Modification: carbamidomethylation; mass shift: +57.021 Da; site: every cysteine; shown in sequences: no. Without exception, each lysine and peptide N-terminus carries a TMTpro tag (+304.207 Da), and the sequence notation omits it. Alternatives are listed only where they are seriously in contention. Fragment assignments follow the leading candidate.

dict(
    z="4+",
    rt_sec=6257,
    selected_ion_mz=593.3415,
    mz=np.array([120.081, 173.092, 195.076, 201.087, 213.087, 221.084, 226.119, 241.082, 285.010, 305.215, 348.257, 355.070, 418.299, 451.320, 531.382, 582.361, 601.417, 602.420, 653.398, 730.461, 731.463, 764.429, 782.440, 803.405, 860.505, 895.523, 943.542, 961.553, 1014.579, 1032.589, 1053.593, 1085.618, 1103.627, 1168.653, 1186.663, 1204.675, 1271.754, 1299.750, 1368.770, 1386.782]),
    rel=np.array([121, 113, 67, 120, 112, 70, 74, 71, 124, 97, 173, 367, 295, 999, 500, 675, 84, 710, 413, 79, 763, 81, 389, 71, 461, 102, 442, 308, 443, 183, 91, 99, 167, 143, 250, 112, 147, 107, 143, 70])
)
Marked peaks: y1 +K at 451.320; y2 +M at 582.361; y3 +A at 653.398; y4 +E at 782.440; y5 +I at 895.523; y7 +SA at 1053.593; b1 +L at 418.299; b2 +L at 531.382; b3 +A at 602.420; b4 +E at 731.463; b5 +E at 860.505; b6 +T at 961.553; b7 +A at 1032.589; b8 +A at 1103.627; b9 +T at 1204.675; y4-H2O at 764.429; b6-H2O at 943.542; b7-H2O at 1014.579; b8-H2O at 1085.618; b9-H2O at 1186.663; b10-H2O at 1299.750; b11-H2O at 1386.782; internal TA at 173.092; internal AE at 201.087; tag ion at 305.215
Top candidate: LLAEETAATISAIEAMK
Assignment confidence: very strong
Lower-ranked matches: n/a
Modifications: only the fixed ones; Calculated monoisotopic mass: 2369.3373 Da; Mass error: -0.2 ppm; Backbone bonds with an ion: 15 of 16; Taxon: Rattus norvegicus; Neutral mass: 2369.337 Da; Stretches of unproven order: S11-A12

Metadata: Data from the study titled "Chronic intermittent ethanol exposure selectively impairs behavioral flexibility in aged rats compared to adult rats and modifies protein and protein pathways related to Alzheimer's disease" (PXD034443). The material is from Rattus norvegicus. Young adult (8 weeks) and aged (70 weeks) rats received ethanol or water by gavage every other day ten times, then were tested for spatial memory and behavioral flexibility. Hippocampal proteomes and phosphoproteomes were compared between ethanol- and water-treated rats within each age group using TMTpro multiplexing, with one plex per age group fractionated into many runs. Sample conditions: material: hippocampus; time: aged (70 weeks old at start); tmt mix: ethanol gavage and water gavage rats; fraction: 6. Cleaved with trypsin. Spectra from Q Exactive HF.